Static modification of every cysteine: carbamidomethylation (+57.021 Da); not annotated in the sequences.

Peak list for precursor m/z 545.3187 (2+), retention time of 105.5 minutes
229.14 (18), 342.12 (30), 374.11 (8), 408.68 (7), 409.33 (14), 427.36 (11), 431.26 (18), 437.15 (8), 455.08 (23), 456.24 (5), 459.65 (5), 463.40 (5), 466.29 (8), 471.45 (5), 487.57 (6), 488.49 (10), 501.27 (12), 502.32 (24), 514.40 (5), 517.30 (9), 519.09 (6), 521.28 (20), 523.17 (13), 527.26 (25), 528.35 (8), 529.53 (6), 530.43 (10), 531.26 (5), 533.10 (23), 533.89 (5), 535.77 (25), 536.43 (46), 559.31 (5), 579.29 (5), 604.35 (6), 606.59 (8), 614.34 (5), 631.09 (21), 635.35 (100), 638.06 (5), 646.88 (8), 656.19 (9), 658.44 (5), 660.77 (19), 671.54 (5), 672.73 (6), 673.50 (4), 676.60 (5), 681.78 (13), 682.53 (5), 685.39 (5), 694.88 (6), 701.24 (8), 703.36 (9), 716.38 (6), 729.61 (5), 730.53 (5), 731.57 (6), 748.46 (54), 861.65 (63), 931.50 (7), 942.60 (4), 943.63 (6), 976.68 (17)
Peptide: IDLINFNIK (99%)
Modified residues: none
Formula: C51H84N12O14
Explained intensity: 49%
Backbone bonds with an ion: 7 of 8
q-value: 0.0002
From protein: 16S rRNA (cytosine(967)-C(5))-methyltransferase (NWMN_1127, A0A0H3KCD6)
Location: 286-294
Observed mass: 1088.623 Da
Residues whose order the peaks leave open: N7-I8
Matched peaks: 374.11: y3 | 521.28: y4 | 635.35: y5 | 748.46: y6 | 861.65: y7 | 431.26: y7++ | 976.68: y8 | 229.14: b2 | 342.12: b3 | 455.08: b4 | 716.38: b6 | 943.63: b8 | 437.15: b4-H2O | 536.43: parent-H2O++ | 456.24: b4 isotope

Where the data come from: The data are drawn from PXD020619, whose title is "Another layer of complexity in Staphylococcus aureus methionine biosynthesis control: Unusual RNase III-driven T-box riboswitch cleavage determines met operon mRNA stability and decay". organism=Staphylococcus aureus subsp. aureus str. Newman. Sample conditions: strain: Newman; material: cells; medium: chemically defined medium without methionine; treatment: methionine addition after methionine deprivation; dose: 10 mM methionine; time: 60 min after methionine addition; method: Orbitrap Elite, label-free. Cleaved with trypsin. Precursor fragmentation: CID. MS2 resolution: low (0.5 m/z tolerance).